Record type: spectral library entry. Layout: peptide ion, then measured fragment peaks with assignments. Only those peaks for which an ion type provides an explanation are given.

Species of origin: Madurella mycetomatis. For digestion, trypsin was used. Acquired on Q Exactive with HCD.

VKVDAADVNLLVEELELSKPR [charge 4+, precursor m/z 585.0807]
175.119: 39 "y1"
185.165: 36 "LV-CO internal"
199.180: 27 "LL-CO internal"
200.139: 31 "NL-CO internal"
201.124: 36 "LS internal"
213.160: 16 "LV internal"
215.139: 21 "EL-CO internal"
227.175: 29 "LL internal"
228.134: 85 "NL internal"
229.118: 62 "VE internal"
243.134: 39 "EL internal"
255.146: 16 "y2-NH3"
259.092: 28 "EE internal"
272.171: 47 "y2"
341.220: 68 "NLL internal"
354.167: 25 "EEL-H2O internal"
358.161: 33 "VEE internal"
372.175: 23 "EEL internal"
487.296: 74 "y4"
600.388: 74 "y5"
699.369: 81 "b7"
729.424: 100 "y6"
798.437: 18 "b8"
842.517: 83 "y7"
912.479: 58 "b9"
971.555: 75 "y8"
1100.605: 90 "y9"
1199.672: 39 "y10"
Probability: 99%

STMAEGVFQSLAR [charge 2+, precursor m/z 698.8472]
157.097: 13 "GV internal"
161.092: 15 "a2"
171.076: 21 "b2-H2O"
173.128: 14 "SL-CO internal"
175.119: 43 "y1"
189.087: 32 "b2"
201.087: 14 "AE internal"
201.124: 16 "SL internal"
276.134: 20 "FQ internal"
302.117: 44 "b3-H2O"
446.271: 22 "y4"
574.335: 23 "y5"
721.396: 88 "y6"
820.468: 22 "y7"
877.489: 100 "y8"
1006.529: 84 "y9"
1077.565: 51 "y10"
1078.568: 54 "y10 13C"
1208.606: 18 "y11"
Probability: 99%

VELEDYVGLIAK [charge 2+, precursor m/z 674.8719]
147.112: 18 "y1"
201.124: 97 "a2"
218.150: 26 "y2"
229.118: 100 "b2"
270.181: 10 "VGL internal"
284.197: 17 "GLI internal"
331.235: 18 "y3"
378.166: 12 "DYV internal"
435.186: 16 "DYVG internal"
501.339: 36 "y5"
600.408: 20 "y6"
763.475: 15 "y7"
1120.607: 15 "y10"
Probability: 99%

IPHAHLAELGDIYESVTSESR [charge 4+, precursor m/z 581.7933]
158.092: 20 "y1-NH3"
159.113: 23 "SV-CO internal"
171.112: 21 "LG internal"
173.128: 15 "VT-CO internal"
175.119: 28 "y1"
187.107: 15 "SV internal"
201.124: 22 "VT internal"
211.145: 13 "b2"
245.125: 22 "y2-NH3"
262.150: 48 "y2"
391.192: 14 "y3"
478.223: 36 "y4"
577.799: 49 "b11 2+"
579.272: 100 "y5"
678.341: 17 "y6"
765.376: 49 "y7"
894.404: 14 "y8"
1154.592: 54 "b11"
Probability: 99%

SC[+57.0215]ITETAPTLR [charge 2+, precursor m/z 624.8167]
173.092: 7 "TA internal"
175.119: 35 "y1"
197.128: 6 "IT-H2O internal"
199.108: 11 "PT internal"
215.139: 10 "IT internal"
220.075: 22 "a2"
248.070: 69 "b2"
270.145: 19 "TAP internal"
469.276: 25 "y4-NH3"
486.304: 33 "y4"
540.315: 6 "y5-NH3"
557.341: 27 "y5"
658.388: 57 "y6"
787.431: 34 "y7"
870.472: 6 "y8-H2O"
888.478: 100 "y8"
1001.562: 46 "y9"
Probability: 99%